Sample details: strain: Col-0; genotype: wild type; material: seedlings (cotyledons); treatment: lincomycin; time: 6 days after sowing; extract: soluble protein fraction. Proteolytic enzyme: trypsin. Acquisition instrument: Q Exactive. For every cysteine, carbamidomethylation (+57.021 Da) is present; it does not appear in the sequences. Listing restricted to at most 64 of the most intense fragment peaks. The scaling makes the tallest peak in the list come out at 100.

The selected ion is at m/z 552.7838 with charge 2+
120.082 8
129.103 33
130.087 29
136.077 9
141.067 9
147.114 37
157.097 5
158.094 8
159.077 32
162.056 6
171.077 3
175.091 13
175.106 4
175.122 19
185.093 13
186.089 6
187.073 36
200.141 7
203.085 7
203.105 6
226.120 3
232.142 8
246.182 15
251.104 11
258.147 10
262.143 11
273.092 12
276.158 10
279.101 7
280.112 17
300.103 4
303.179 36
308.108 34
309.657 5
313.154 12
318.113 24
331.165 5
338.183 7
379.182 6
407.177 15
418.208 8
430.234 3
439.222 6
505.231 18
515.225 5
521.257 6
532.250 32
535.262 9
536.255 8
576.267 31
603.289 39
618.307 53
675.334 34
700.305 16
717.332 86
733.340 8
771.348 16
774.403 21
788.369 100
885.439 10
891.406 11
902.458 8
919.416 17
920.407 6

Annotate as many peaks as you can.
y1 +K 147.11
y2 +D 262.14
y5 +GGE 505.23
y6 +A 576.27
y7 +V 675.33
y8 +V 774.40
y9 +Q 902.46
b2 +TT 203.11
b3 +Q 331.17
b4 +V 430.23
y1-H2O 129.10
y1-NH3 130.09
y9-NH3 885.44
b2-H2O 185.09
b3-H2O 313.15
a2 175.11
int AGG 186.09

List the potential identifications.
TTQVVAGGEDK [very strong]

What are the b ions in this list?
b2, b3 and b4.

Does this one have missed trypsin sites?
None.